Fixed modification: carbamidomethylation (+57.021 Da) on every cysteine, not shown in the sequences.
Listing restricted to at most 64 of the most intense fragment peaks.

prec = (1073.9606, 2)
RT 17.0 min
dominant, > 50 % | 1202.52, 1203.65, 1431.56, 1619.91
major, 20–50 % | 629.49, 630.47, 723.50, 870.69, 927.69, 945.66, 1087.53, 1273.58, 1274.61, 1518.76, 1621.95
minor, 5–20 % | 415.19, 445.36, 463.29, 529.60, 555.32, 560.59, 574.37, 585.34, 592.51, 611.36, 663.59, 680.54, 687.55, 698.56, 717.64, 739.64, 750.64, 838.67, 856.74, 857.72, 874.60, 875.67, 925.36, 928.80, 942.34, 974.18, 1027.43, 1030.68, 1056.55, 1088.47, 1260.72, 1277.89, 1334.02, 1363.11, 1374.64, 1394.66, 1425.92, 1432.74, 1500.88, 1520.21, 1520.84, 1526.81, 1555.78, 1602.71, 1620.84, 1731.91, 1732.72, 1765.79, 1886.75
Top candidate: DLWLTSGTADGCFMENSDK
Chance of being right: 0.99
Calculated mass: 2145.8983 Da
Share of listed intensity explained: 61%
Bonds covered: 12 of 18
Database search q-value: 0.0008
Species: Bombyx mori
Observed mass: 2145.907 Da
Order not shown by the fragments: D1-L4, N16-K19
Labelled peaks:
463.29	y4
592.51	y5
723.50	y6
870.69	y7
1030.68	y8
1087.53	y9
1202.52	y10
1273.58	y11
1374.64	y12
1431.56	y13
1518.76	y14
1619.91	y15
629.49	b5
874.60	b8
945.66	b9
1555.78	b14
445.36	y4-H2O
574.37	y5-H2O
1602.71	y15-NH3
698.56	b6-H2O
927.69	b9-H2O
875.67	b8+i
928.80	b9-H2O+i
1088.47	y9+i
1203.65	y10+i
1432.74	y13+i
1620.84	y15+i

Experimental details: organism=Bombyx mori. Conditions of this sample: strain: BmN4; material: cell lysate; extract: anti-Ago3 immunoprecipitate. Digestion was done with trypsin. Data were collected with CID fragmentation on LTQ Orbitrap Velos. Fragment masses are of low resolution, good to about 0.5 m/z.